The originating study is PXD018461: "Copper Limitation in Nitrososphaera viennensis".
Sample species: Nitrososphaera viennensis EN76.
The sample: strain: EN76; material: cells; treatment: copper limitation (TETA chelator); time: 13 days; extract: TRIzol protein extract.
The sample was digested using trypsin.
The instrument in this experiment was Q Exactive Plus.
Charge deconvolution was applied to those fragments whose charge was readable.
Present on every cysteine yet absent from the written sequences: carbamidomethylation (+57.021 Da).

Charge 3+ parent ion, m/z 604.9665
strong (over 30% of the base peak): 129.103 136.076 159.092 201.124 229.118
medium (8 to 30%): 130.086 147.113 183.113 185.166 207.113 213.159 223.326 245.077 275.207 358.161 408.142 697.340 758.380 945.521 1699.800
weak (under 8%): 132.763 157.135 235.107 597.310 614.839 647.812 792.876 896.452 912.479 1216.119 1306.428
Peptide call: LDEYVTM(+15.99)HEAFSVKK
Probability: 0.99
Modifications: oxidation on M7 | Formula: C81H125N19O26S | Theoretical neutral mass: 1811.8764 Da | Precursor mass error: +0.7 ppm | Intensity explained: 70% | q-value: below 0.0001 | Neutral mass: 1811.878 Da | Order not fixed by the main ion series: Y4-V5, T6-M7, H8-V13
Ion assignments: [(147.11, "y(1)"), (275.21, "y(2)"), (945.52, "y(8)"), (597.31, "y(10)²⁺"), (1699.80, "y(14)"), (229.12, "b(2)"), (358.16, "b(3)"), (129.10, "y(1)-H2O"), (130.09, "y(1)-NH3"), (201.12, "a(2)"), (207.11, "int. FS-CO"), (235.11, "int. FS"), (245.08, "int. DE"), (408.14, "int. DEY"), (136.08, "imm. Y")]